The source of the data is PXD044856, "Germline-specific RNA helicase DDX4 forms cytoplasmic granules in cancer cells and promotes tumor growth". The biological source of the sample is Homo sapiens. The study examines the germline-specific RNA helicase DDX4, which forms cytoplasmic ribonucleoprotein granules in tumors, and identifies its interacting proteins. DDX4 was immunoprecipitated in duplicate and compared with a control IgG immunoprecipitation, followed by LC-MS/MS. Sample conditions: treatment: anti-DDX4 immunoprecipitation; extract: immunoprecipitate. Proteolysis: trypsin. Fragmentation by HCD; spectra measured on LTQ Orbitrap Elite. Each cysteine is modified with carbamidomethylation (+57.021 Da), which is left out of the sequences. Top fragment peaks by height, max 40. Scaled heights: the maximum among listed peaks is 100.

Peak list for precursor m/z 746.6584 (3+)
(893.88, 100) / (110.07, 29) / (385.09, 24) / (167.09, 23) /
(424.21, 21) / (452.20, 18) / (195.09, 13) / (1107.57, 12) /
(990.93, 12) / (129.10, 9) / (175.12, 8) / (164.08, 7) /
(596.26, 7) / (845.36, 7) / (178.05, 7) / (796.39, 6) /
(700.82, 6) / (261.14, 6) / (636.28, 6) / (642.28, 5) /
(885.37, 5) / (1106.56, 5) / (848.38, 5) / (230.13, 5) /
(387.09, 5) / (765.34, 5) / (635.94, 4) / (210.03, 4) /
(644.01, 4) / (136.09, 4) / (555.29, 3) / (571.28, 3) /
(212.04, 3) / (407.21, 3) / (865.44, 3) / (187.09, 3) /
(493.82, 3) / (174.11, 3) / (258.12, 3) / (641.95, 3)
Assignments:
y1 +R 175.12
y6²⁺ 407.21
y9²⁺ +PAQ 555.29
y11²⁺ +MC 700.82
y12²⁺ +E 765.34
y13²⁺ +C 845.36
y14²⁺ +P 893.88
y15³⁺ +H 641.95
y16²⁺ +G 990.93
b2 +AW 258.12
b4 +GH 452.20
y4-NH3 571.28
y6-NH3 796.39
y14-NH3²⁺ 885.37
a2 230.13
a4 424.21
int(GH-CO) 167.09
int(GH) 195.09
imm(H) 110.07
y15³⁺ isotope 642.28
Sequence: AWGHPCEMCPAQPQPCRR
Confidence in the match: fairly confident, 90%
Lower-ranked matches: none close
PTMs: only the fixed ones | Molecular formula: C92H140N32O26S4 | Calculated mass: 2236.9499 Da | Share of listed intensity explained: 69% | Cleavages seen: 9 of 17 | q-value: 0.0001 | From protein: Fibrillin-2 (FBN2, P35556) | Residues: 246-263 | Observed mass: 2236.953 Da